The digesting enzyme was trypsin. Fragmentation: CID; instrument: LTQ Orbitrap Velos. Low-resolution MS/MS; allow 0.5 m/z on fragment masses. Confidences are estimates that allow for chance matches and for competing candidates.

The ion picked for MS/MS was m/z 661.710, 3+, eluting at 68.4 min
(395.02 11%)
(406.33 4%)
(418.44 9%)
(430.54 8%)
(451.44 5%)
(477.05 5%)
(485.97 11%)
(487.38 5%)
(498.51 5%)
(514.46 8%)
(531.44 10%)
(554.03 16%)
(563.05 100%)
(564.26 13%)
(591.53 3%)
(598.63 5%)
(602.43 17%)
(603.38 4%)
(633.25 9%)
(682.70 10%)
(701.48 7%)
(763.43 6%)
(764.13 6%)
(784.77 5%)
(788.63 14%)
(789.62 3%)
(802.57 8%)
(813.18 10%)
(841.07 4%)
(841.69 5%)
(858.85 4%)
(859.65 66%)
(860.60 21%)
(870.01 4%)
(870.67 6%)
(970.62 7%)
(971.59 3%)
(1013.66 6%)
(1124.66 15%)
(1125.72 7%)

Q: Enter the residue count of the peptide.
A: Residue count: 16.

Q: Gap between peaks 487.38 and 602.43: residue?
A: The residue mass of aspartate (D) is 115.03, which matches the gap of 115.05.

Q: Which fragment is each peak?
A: 563.05 is y11²⁺ | 859.65 is b5 | 860.60 is b5+i | 602.43 is y5 | 554.03 is y11-H2O²⁺ | 1124.66 is y11 | 788.63 is b4 | 395.02 is b4²⁺ | 485.97 is y9²⁺ | 682.70 is b11-H2O²⁺ | 531.44 is b2 | 633.25 is b10-H2O²⁺ | 418.44 is b1 | 802.57 is y7 | 1125.72 is y11+i | 970.62 is y9 | 701.48 is y6 | 1013.66 is b7 | 487.38 is y4 | 598.63 is y12²⁺ | 841.07 is b14²⁺ | 603.38 is y5+i | 789.62 is b4+i | 591.53 is b9²⁺ | 971.59 is y9+i

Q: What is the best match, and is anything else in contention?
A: (itraq8)-LLQEAPGPATVDALQR
Assignment confidence: 99%

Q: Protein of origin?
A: Adaptor related protein complex 5 subunit zeta 1 (AABR07035428.2, A0ABK0LWU2, Rattus norvegicus), residues 84 to 99; number of other genes with the same peptide: 1.